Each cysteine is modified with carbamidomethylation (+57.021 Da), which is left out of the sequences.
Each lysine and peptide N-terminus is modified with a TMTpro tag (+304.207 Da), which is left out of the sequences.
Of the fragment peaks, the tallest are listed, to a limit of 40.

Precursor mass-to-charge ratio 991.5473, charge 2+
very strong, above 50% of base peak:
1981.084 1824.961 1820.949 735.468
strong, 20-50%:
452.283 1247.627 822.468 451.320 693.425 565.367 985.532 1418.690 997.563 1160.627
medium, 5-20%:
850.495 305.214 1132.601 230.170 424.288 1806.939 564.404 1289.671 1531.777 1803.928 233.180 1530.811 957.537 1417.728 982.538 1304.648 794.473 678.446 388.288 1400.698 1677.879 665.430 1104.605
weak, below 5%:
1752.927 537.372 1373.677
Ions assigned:
- 305.214: intact tag
- 424.288: a1
- 451.320: y1
- 452.283: b1
- 537.372: a2
- 564.404: y2
- 565.367: b2
- 665.430: a3
- 678.446: y3
- 693.425: b3
- 735.468: y4
- 794.473: a4
- 822.468: b4
- 850.495: y5
- 957.537: a5
- 982.538: prec-H2O 2+
- 985.532: b5
- 997.563: y6
- 1104.605: a6
- 1132.601: b6
- 1160.627: y7
- 1247.627: b7
- 1289.671: y8
- 1304.648: b8
- 1417.728: y9
- 1418.690: b9
- 1530.811: y10
- 1531.777: b10
Best match: FLQEYFDGNLK
Est. probability: 99%
Theoretical neutral mass: 1981.0806 Da | Matched intensity: 66% | Backbone bonds with an ion: 10 of 10 | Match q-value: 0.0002 | Organism: Rattus norvegicus | Measured neutral mass: 1981.080 Da

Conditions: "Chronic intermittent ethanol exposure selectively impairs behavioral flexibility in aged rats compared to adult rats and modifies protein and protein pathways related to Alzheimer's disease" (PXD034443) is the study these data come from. Derived from Rattus norvegicus. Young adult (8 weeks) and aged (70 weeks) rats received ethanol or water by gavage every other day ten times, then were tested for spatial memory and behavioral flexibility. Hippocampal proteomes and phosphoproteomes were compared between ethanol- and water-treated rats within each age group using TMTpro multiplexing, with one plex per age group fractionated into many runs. The digest was prepared with trypsin. Tandem mass spectra were obtained on Q Exactive HF.